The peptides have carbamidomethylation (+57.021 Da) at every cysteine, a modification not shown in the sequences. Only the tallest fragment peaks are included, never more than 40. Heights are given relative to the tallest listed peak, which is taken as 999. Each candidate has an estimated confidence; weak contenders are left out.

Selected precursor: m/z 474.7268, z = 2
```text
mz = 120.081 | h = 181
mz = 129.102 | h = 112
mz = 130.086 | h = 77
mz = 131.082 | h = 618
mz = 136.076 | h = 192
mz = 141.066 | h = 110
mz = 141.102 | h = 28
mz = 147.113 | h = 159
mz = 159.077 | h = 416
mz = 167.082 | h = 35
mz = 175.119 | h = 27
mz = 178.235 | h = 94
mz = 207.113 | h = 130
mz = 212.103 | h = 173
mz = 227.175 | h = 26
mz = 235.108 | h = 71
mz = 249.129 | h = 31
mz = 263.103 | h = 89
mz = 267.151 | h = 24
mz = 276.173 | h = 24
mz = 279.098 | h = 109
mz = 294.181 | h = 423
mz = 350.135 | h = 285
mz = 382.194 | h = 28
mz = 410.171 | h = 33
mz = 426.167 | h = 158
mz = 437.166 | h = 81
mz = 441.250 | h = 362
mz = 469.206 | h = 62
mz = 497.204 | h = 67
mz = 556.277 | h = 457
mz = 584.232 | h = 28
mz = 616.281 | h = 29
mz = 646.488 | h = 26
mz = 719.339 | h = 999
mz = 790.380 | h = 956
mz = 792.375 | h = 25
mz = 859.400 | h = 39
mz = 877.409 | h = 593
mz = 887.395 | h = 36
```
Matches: {"ASAYDFFK": "99%"}
PTMs: none
Theoretical neutral mass: 947.4389 Da
Precursor error: +0.2 ppm
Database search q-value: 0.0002
Measured neutral mass: 947.439 Da
Ion assignments: [(120.081, "Imm-F"), (129.102, "y1-18"), (130.086, "y1-17"), (131.082, "a2"), (136.076, "Imm-Y"), (141.066, "b2-18"), (147.113, "y1"), (159.077, "b2"), (207.113, "int(AY-28)"), (212.103, "b3-18"), (235.108, "int(AY)"), (263.103, "int(DF)"), (276.173, "y2-18"), (279.098, "int(YD)"), (294.181, "y2"), (350.135, "int(AYD)"), (410.171, "int(DFF)"), (426.167, "int(YDF)"), (437.166, "int(SAYD)"), (441.250, "y3"), (497.204, "int(AYDF)"), (556.277, "y4"), (719.339, "y5"), (790.380, "y6"), (859.400, "y7-18"), (877.409, "y7")]

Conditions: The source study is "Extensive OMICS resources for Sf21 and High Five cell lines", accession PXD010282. Organisms in this study: Spodoptera frugiperda and Trichoplusia ni. Sample conditions: strain: High Five; material: cells; extract: tryptic peptides, high pH reversed-phase prefractionated; method: MaxQuant Andromeda peak list, HCD FTMS. The proteins underwent trypsin digestion. These are deconvoluted peaks, so an ion of higher charge, the precursor included, can appear at its 1+ m/z.